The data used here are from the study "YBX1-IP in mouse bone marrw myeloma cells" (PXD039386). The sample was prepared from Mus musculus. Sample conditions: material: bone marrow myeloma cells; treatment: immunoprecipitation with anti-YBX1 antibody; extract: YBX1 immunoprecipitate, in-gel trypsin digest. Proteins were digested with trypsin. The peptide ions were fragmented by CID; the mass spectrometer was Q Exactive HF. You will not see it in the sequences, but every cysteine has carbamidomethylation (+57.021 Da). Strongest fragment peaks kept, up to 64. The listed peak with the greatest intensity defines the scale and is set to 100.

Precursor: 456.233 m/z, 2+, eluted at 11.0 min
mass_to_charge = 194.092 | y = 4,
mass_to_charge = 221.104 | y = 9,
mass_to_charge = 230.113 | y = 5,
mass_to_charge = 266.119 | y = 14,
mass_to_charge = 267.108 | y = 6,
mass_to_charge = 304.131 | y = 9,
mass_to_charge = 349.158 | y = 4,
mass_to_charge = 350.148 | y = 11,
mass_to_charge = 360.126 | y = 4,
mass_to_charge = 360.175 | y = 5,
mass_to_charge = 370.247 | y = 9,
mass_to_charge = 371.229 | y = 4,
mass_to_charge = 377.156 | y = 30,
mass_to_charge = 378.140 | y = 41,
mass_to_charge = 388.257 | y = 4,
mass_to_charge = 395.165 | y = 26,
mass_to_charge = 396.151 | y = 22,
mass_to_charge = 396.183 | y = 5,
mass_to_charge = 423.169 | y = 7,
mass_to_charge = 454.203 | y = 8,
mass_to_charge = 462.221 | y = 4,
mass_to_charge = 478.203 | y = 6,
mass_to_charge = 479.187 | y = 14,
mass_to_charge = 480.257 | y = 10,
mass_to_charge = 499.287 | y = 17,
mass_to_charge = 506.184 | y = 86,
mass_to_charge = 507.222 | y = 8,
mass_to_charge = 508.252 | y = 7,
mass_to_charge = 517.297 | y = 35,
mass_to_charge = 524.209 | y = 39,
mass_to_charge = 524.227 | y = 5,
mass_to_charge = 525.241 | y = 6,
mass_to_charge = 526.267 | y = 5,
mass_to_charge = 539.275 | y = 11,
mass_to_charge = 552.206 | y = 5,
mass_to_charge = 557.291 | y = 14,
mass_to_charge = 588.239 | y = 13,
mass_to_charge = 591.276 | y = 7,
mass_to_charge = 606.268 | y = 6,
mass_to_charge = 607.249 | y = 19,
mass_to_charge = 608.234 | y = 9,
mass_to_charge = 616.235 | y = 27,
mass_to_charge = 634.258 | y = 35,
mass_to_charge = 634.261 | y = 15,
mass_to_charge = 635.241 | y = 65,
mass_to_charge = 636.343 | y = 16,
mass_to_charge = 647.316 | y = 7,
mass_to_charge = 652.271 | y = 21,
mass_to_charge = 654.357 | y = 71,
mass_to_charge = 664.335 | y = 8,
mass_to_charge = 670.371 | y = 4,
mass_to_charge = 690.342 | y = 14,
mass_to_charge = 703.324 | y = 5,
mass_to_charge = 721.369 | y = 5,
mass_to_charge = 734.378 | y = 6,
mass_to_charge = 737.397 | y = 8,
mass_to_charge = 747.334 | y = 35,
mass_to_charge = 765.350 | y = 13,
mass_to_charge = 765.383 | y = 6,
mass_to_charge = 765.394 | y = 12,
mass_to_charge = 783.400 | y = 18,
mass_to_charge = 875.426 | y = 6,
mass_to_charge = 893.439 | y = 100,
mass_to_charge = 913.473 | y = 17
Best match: QEHEQIK (prob. 99%)
Formula: C38H62N12O14; Monoisotopic mass: 910.4508 Da; Explained intensity: 50%; Cleavages seen: 6 of 6; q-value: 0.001; Source protein: Eukaryotic translation initiation factor 3 subunit A (Eif3a, P23116); Taxon: Mus musculus; Neutral mass: 910.451 Da; Specificity: one end was not made by the enzyme; Residues whose order the peaks leave open: none
Fragment assignments:
mass_to_charge = 194.092 | y = 4 | ann = unassigned,
mass_to_charge = 221.104 | y = 9 | ann = unassigned,
mass_to_charge = 230.113 | y = 5 | ann = a(2),
mass_to_charge = 266.119 | y = 14 | ann = unassigned,
mass_to_charge = 267.108 | y = 6 | ann = internal-EH,
mass_to_charge = 304.131 | y = 9 | ann = unassigned,
mass_to_charge = 349.158 | y = 4 | ann = unassigned,
mass_to_charge = 350.148 | y = 11 | ann = unassigned,
mass_to_charge = 360.126 | y = 4 | ann = unassigned,
mass_to_charge = 360.175 | y = 5 | ann = unassigned,
mass_to_charge = 370.247 | y = 9 | ann = y(3)-H2O,
mass_to_charge = 371.229 | y = 4 | ann = y(3)-NH3,
mass_to_charge = 377.156 | y = 30 | ann = b(3)-H2O,
mass_to_charge = 378.140 | y = 41 | ann = b(3)-NH3,
mass_to_charge = 388.257 | y = 4 | ann = y(3),
mass_to_charge = 395.165 | y = 26 | ann = b(3),
mass_to_charge = 396.151 | y = 22 | ann = internal-EHE,
mass_to_charge = 396.183 | y = 5 | ann = unassigned,
mass_to_charge = 423.169 | y = 7 | ann = unassigned,
mass_to_charge = 454.203 | y = 8 | ann = unassigned,
mass_to_charge = 462.221 | y = 4 | ann = unassigned,
mass_to_charge = 478.203 | y = 6 | ann = unassigned,
mass_to_charge = 479.187 | y = 14 | ann = unassigned,
mass_to_charge = 480.257 | y = 10 | ann = unassigned,
mass_to_charge = 499.287 | y = 17 | ann = y(4)-H2O,
mass_to_charge = 506.184 | y = 86 | ann = unassigned,
mass_to_charge = 507.222 | y = 8 | ann = unassigned,
mass_to_charge = 508.252 | y = 7 | ann = internal-HEQI,
mass_to_charge = 517.297 | y = 35 | ann = y(4),
mass_to_charge = 524.209 | y = 39 | ann = b(4),
mass_to_charge = 524.227 | y = 5 | ann = unassigned,
mass_to_charge = 525.241 | y = 6 | ann = unassigned,
mass_to_charge = 526.267 | y = 5 | ann = unassigned,
mass_to_charge = 539.275 | y = 11 | ann = unassigned,
mass_to_charge = 552.206 | y = 5 | ann = unassigned,
mass_to_charge = 557.291 | y = 14 | ann = unassigned,
mass_to_charge = 588.239 | y = 13 | ann = unassigned,
mass_to_charge = 591.276 | y = 7 | ann = unassigned,
mass_to_charge = 606.268 | y = 6 | ann = unassigned,
mass_to_charge = 607.249 | y = 19 | ann = unassigned,
mass_to_charge = 608.234 | y = 9 | ann = unassigned,
mass_to_charge = 616.235 | y = 27 | ann = unassigned,
mass_to_charge = 634.258 | y = 35 | ann = b(5)-H2O,
mass_to_charge = 634.261 | y = 15 | ann = unassigned,
mass_to_charge = 635.241 | y = 65 | ann = b(5)-NH3,
mass_to_charge = 636.343 | y = 16 | ann = y(5)-H2O,
mass_to_charge = 647.316 | y = 7 | ann = unassigned,
mass_to_charge = 652.271 | y = 21 | ann = b(5),
mass_to_charge = 654.357 | y = 71 | ann = y(5),
mass_to_charge = 664.335 | y = 8 | ann = unassigned,
mass_to_charge = 670.371 | y = 4 | ann = unassigned,
mass_to_charge = 690.342 | y = 14 | ann = unassigned,
mass_to_charge = 703.324 | y = 5 | ann = unassigned,
mass_to_charge = 721.369 | y = 5 | ann = unassigned,
mass_to_charge = 734.378 | y = 6 | ann = unassigned,
mass_to_charge = 737.397 | y = 8 | ann = unassigned,
mass_to_charge = 747.334 | y = 35 | ann = b(6)-H2O,
mass_to_charge = 765.350 | y = 13 | ann = b(6),
mass_to_charge = 765.383 | y = 6 | ann = unassigned,
mass_to_charge = 765.394 | y = 12 | ann = y(6)-H2O,
mass_to_charge = 783.400 | y = 18 | ann = y(6),
mass_to_charge = 875.426 | y = 6 | ann = unassigned,
mass_to_charge = 893.439 | y = 100 | ann = unassigned,
mass_to_charge = 913.473 | y = 17 | ann = unassigned